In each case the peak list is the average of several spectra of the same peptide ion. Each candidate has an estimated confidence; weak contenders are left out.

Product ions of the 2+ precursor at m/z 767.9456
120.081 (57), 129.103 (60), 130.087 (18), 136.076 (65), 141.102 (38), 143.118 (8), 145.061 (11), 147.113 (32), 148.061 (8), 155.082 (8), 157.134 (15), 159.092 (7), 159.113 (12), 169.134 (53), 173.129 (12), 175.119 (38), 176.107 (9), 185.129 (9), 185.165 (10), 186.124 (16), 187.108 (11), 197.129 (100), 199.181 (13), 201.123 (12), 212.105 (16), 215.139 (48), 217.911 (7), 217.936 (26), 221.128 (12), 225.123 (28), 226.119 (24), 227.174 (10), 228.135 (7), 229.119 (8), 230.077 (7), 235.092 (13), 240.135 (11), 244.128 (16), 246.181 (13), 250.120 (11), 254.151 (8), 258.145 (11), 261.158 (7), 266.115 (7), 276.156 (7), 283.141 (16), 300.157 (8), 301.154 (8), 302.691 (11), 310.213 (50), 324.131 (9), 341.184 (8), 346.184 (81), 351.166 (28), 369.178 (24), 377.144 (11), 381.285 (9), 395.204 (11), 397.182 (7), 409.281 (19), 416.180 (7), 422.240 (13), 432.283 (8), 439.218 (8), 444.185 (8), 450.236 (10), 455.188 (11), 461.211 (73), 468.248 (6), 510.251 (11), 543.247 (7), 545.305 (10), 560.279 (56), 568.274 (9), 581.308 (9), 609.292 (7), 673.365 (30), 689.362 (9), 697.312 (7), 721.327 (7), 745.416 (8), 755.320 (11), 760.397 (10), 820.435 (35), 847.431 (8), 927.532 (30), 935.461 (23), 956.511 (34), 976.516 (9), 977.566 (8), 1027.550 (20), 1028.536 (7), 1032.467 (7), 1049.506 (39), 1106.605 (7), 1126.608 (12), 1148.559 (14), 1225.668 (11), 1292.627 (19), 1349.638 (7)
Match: PVIVVAPNNELLEK
Confidence: firm, 99%
Backbone bonds with an ion: 8 of 13
Organism: Escherichia coli
What each peak is: y_1-H2O (129.10), y_1-NH3 (130.09), y_1 (147.11), a_2 (169.13), b_2 (197.13), y_2-H2O (258.15), y_2 (276.16), internal APN (283.14), b_3 (310.21), a_4 (381.29), internal APNN (397.18), b_4 (409.28), internal PNNE (455.19), internal PNNEL (568.27), y_6 (745.42), y_8 (956.51), y_9 (1027.55), y_9 13C (1028.54), y_10 (1126.61), y_11 (1225.67)

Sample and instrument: Sample species: Escherichia coli. Precursors were fragmented using HCD.